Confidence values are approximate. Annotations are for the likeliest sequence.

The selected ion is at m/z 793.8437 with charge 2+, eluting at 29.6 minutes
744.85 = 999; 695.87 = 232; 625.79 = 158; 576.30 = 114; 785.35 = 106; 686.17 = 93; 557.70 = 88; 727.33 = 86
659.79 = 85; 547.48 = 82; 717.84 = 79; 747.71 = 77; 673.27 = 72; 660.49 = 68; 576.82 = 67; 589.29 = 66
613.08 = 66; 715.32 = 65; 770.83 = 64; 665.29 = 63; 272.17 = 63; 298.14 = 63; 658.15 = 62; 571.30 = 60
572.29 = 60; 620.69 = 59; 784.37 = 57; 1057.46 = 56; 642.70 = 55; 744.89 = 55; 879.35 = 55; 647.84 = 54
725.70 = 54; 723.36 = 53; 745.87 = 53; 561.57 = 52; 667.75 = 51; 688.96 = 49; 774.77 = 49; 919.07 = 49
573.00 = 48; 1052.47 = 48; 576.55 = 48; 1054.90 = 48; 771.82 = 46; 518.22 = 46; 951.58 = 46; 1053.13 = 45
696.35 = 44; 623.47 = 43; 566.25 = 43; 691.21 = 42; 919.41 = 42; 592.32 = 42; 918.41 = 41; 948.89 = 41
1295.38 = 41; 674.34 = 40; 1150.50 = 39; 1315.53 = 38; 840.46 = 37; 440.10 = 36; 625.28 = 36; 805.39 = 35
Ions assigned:
272.17,y2
518.22,y4-H2O
571.30,b6-H3PO4
576.30,y11-H3PO4^2
592.32,y6-H3PO4
625.28,y11^2
659.79,y12-H3PO4^2
673.27,y6-NH3
744.85,prec-H3PO4^2
918.41,y8
919.41,y8 M+1
1315.53,b12
First choice: AVS[+79.9663]PPHLDGPPS[+79.9663]PR [very likely, 90%]
Modifications: phosphorylation on S3 and phosphorylation on S12; Calculated mass: 1585.6691 Da; Intensity explained: 34%; Bond coverage: 3 of 13; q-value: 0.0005; Protein: Protein PML (PML, P29590); Precursor neutral mass: 1585.673 Da

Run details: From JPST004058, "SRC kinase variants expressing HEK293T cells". The sample originates from Homo sapiens. Sample details: strain: HEK293T; material: cell lysate; extract: TiO2 phosphopeptide enrichment; genotype: GFP only (control). For digestion, trypsin was used.